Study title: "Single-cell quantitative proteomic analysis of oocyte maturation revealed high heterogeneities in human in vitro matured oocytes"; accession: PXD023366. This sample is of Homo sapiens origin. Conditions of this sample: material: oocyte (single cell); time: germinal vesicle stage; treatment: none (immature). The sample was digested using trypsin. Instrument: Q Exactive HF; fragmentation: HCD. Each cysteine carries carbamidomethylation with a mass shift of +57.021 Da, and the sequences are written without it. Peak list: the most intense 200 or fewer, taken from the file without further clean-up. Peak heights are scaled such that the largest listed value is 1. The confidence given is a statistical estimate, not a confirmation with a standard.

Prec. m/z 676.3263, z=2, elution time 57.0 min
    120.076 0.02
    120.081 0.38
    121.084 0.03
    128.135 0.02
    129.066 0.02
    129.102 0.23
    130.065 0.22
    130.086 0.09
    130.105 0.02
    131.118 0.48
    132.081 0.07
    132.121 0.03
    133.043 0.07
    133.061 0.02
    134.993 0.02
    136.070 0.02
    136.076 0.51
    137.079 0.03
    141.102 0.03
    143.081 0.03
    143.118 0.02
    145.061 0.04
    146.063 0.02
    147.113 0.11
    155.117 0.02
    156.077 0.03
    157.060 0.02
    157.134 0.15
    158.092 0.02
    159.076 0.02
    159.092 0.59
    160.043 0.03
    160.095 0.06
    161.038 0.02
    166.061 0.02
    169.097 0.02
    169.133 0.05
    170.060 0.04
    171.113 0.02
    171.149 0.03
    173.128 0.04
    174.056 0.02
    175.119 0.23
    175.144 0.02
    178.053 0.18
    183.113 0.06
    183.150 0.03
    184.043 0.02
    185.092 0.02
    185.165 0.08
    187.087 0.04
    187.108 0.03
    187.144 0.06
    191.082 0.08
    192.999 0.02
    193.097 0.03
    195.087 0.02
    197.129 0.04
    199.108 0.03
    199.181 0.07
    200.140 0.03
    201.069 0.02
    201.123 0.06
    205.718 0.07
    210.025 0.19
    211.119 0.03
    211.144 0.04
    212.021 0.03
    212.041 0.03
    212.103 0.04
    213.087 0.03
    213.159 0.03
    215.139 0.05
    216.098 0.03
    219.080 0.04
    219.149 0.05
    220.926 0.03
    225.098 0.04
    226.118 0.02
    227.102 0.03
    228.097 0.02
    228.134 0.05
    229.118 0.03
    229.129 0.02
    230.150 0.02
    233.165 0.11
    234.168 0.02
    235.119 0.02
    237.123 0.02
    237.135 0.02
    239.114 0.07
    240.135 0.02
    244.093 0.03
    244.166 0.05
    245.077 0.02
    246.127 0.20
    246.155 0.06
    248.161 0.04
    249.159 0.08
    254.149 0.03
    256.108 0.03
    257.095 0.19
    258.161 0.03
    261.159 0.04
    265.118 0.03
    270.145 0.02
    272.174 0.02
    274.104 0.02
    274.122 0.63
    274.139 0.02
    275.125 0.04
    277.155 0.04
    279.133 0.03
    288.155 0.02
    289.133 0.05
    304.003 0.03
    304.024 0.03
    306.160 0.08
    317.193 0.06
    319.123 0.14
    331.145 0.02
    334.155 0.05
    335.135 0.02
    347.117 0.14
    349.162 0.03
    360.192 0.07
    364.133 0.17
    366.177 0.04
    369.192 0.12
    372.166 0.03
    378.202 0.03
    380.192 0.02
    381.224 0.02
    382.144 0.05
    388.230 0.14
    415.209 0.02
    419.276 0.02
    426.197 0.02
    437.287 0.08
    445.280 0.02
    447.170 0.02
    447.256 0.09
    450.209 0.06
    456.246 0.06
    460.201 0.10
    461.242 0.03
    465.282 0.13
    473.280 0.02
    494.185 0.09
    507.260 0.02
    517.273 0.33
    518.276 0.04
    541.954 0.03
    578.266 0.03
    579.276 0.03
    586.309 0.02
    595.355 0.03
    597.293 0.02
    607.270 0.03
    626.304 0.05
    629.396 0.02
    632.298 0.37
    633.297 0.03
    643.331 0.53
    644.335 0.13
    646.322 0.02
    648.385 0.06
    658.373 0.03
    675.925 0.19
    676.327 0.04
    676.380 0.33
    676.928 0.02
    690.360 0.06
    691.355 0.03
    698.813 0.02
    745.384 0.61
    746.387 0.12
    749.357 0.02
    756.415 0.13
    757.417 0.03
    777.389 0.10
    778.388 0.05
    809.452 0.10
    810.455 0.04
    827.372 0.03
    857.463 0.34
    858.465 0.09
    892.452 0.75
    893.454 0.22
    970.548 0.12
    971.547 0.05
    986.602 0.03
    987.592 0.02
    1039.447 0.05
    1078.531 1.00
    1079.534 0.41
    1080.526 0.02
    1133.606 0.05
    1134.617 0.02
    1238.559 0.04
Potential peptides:
1. LCWFLDEAAAR (99%)
Calculated mass: 1350.6391 Da; Bonds covered: 10 of 10; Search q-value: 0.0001; Protein match: 6-phosphogluconolactonase (PGLS, O95336); Precursor neutral mass: 1350.638 Da; Order taken from the database: none
Fragment assignments:
m/z 120.081: imm(F)
m/z 121.084: imm(F) isotope
m/z 133.043: imm(C(cam))
m/z 143.081: internal AA
m/z 158.092: y1-NH3+
m/z 159.092: imm(W)
m/z 160.095: imm(W) isotope
m/z 175.119: y1+
m/z 201.123: internal LD-CO
m/z 229.118: internal LD
m/z 229.129: y2-NH3+
m/z 233.165: internal FL-CO
m/z 234.168: internal FL-CO isotope
m/z 245.077: internal DE
m/z 246.127: a2+
m/z 246.155: y2+
m/z 256.108: b2-H2O+
m/z 261.159: internal FL
m/z 274.122: b2+
m/z 275.125: b2+ isotope
m/z 306.160: internal WF-CO
m/z 317.193: y3+
m/z 319.123: internal CW-CO
m/z 334.155: internal WF
m/z 347.117: internal CW
m/z 388.230: y4+
m/z 460.201: b3+
m/z 494.185: internal CWF
m/z 517.273: y5+
m/z 518.276: y5+ isotope
m/z 579.276: a4+
m/z 607.270: b4+
m/z 632.298: y6+
m/z 633.297: y6+ isotope
m/z 676.327: parent++
m/z 745.384: y7+
m/z 746.387: y7+ isotope
m/z 892.452: y8+
m/z 893.454: y8+ isotope
m/z 1078.531: y9+
m/z 1079.534: y9+ isotope
m/z 1238.559: y10+